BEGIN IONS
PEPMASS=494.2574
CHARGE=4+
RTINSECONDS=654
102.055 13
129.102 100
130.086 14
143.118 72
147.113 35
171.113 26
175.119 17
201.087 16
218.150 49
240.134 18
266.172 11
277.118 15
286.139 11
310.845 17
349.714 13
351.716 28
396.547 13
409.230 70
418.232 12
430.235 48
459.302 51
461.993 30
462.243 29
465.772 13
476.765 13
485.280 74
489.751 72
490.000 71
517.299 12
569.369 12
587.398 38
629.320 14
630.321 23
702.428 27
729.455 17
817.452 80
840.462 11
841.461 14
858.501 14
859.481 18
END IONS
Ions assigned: 175.119 y1 +R, 266.172 y4++ +SLR, 310.845 y7+++ +NRE, 396.547 y9+++ +QE, 461.993 y14++++, 102.055 a1, 489.751 precursor-H2O++++, 490.000 precursor-NH3++++, 462.243 y14++++ M+1
Top hit: ELRQMEQENRESLRR - high
Mods: none
Elemental formula: C78H136N30O28S
Bonds covered: 5 of 14
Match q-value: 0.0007
Protein match: Uncharacterized protein (Amuc_1394, B2UKU5)
Protein positions: 119-133

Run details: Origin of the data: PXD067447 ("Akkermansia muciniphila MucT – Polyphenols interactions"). Taxon: Akkermansia muciniphila ATCC BAA-835. Sample details: strain: MucT (ATCC BAA-835); material: cells; medium: basal medium; treatment: vehicle control; time: 21 h. Peptides were produced with trypsin as the protease. Setup: Orbitrap Exploris 480, HCD.